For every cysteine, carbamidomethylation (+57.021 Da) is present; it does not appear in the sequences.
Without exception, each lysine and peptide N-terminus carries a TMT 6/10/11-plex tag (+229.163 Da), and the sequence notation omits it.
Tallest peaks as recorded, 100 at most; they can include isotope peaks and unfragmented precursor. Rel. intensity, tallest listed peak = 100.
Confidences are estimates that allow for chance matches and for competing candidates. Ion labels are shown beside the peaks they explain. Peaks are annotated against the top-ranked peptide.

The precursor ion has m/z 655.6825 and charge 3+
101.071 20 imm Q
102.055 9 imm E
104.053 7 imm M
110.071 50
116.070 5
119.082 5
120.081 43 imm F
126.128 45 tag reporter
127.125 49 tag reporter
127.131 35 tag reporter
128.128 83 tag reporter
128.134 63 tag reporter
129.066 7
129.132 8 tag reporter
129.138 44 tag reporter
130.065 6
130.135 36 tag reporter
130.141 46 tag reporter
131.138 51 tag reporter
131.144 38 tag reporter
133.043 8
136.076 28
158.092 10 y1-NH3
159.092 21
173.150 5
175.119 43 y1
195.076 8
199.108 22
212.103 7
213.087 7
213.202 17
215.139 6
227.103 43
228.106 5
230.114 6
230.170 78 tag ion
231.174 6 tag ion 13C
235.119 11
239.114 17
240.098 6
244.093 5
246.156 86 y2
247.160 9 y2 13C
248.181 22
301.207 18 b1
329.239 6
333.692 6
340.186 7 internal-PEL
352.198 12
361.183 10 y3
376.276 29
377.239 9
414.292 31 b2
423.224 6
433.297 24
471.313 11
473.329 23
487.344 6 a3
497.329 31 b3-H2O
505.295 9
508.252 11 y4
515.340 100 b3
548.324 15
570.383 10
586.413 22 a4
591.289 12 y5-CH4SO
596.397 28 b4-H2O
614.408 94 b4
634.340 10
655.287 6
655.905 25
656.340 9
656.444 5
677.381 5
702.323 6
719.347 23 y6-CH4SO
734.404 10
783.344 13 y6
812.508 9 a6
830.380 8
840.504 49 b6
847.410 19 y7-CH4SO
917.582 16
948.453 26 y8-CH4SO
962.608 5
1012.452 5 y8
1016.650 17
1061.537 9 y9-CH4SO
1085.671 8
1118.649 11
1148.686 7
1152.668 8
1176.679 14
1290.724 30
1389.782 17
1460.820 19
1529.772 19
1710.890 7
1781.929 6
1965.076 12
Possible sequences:
- ALTVPELTQQM(+15.99)FDAR (prob. 0.99)
Molecular formula: C83[13C]4H142N21[15N]O27S
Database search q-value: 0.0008
From protein: Tubulin beta-6 chain (TUBB6, Q9BUF5)
Taxon: Homo sapiens
Neutral mass: 1964.026 Da

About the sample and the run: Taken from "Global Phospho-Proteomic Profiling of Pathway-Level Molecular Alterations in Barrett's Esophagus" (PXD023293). Sample organism: Homo sapiens. Conditions of this sample: material: esophageal biopsy; multiplexed: Barrett's esophagus, paired adjacent normal and non-Barrett's control biopsies. Cleavage enzyme: trypsin. The experiment used Q Exactive HF-X as its mass spectrometer. The software merged each recognised isotope cluster into one peak at charge 1.